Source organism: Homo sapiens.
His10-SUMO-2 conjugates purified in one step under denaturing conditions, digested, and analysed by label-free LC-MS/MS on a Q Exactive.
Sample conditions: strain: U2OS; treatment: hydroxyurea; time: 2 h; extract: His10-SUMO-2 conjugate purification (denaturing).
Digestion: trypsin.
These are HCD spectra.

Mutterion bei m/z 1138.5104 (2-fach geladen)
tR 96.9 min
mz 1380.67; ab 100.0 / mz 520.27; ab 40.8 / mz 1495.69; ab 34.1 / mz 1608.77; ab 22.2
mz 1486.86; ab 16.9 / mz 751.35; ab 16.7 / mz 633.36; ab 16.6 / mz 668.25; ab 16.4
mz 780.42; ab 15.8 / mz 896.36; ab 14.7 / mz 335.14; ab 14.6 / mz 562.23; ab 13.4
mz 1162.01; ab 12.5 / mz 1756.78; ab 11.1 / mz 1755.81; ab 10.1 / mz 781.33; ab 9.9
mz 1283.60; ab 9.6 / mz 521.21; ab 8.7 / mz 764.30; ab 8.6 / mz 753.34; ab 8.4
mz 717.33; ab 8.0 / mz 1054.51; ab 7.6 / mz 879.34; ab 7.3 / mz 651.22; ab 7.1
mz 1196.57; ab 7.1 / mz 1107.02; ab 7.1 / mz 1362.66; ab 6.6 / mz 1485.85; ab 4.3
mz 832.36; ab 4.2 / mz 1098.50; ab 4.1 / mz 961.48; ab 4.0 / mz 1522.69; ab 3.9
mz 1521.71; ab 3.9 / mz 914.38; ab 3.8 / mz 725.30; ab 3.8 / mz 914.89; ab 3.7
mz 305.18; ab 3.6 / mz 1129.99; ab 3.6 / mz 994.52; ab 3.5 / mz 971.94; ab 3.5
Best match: GNYWM[+15.9949]LDPSSDDVFIGGTTGK
Match probability: 99%
Runners-up: -
Mods: oxidation on M5 | Intensity explained: 79% | Bond coverage: 12 of 20 | Species: Homo sapiens | Precursor neutral mass: 2275.006 Da | Order not fixed by the main ion series: G1-Y3, S10-D11, D12-V13, G16-T18, T19-K21
Interpreted peaks:
mz,ion
305.18,y3
335.14,b3
520.27,y6
521.21,b4
562.23,WM[+15.9949]LD internal
633.36,y7
651.22,b5-NH3
668.25,b5
717.33,b6-CH4SO
753.34,a6
764.30,b6-NH3
780.42,y8
781.33,b6
832.36,b7-CH4SO
879.34,b7-NH3
896.36,b7
994.52,y10
1129.99,prec-NH3 2+
1196.57,y12
1283.60,y13
1362.66,y14-H2O
1380.67,y14
1495.69,y15
1608.77,y16
1755.81,y17